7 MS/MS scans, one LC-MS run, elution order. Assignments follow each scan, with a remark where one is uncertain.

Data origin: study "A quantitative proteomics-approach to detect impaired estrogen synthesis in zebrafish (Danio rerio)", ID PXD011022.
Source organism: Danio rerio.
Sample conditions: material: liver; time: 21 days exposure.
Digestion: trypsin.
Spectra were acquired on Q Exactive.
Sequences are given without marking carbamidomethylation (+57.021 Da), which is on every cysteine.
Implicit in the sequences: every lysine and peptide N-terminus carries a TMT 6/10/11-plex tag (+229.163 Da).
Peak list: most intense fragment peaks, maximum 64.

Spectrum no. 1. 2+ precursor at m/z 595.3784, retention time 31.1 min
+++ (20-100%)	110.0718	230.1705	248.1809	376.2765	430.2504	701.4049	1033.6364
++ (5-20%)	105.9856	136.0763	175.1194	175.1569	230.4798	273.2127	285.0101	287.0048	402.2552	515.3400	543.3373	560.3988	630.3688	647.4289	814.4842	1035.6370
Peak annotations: 230.17: tag ion | 273.21: a1 | 376.28: y1 | 402.26: a2 | 430.25: b2 | 515.34: a3 | 543.34: b3 | 560.40: y3 | 630.37: b4 | 647.43: y4 | 701.40: b5 | 814.48: b6
Ranking:
1) AELSALK, probability 75%

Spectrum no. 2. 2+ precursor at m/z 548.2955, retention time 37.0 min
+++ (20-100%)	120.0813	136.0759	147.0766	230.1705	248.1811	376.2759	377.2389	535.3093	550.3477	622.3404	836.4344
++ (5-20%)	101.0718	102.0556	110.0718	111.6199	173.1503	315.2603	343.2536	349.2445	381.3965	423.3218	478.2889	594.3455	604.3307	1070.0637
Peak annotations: none made
Ranking: unidentified

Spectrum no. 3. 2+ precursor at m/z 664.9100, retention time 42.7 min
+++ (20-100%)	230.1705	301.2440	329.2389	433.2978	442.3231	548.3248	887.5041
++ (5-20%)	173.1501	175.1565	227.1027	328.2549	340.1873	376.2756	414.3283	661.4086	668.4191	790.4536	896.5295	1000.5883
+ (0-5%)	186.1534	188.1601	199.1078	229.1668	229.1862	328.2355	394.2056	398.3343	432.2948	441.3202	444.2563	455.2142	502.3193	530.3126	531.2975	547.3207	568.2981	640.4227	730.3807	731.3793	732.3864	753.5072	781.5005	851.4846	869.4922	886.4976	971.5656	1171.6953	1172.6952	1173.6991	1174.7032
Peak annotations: none made
Ranking: none found

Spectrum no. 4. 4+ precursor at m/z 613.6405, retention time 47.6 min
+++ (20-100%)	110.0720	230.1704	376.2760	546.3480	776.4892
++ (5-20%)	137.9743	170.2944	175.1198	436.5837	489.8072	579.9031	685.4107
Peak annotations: 230.17: tag ion | 376.28: y1 | 489.81: b4^2 | 546.35: b5^2 | 776.49: y5
Ranking:
1) YKVEIVQKPFGVK, probability 90%
Modified residues: only the fixed ones; Elemental formula: C106[13C]16H199N21[15N]4O26; Calculated monoisotopic mass: 2450.5436 Da; Error: -4.4 ppm; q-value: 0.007; Protein: Sucrase-isomaltase, intestinal (si, A0AC58HWA7); Residues the ladder does not order: Y1-E4, V6-K8, P9-V12

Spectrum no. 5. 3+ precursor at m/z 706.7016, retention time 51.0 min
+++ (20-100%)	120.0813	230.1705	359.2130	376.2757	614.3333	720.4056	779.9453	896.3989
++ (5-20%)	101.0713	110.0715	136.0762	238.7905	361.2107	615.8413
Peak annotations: none made
Ranking: no peptide assigned

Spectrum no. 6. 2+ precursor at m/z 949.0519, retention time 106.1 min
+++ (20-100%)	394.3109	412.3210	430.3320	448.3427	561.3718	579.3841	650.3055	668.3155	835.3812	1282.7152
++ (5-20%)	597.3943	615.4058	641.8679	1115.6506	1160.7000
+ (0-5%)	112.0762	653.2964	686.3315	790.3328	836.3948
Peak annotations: 597.39: y4-H2O | 615.41: y4 | 641.87: b9^2 | 1282.72: b9
Ranking:
1) HTFRPVSEVAPAK, probability 55%

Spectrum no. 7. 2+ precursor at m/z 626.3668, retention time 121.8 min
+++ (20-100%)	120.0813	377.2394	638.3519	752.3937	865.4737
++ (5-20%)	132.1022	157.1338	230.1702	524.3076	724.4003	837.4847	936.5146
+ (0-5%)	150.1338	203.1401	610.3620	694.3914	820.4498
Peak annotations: none made
Ranking: none found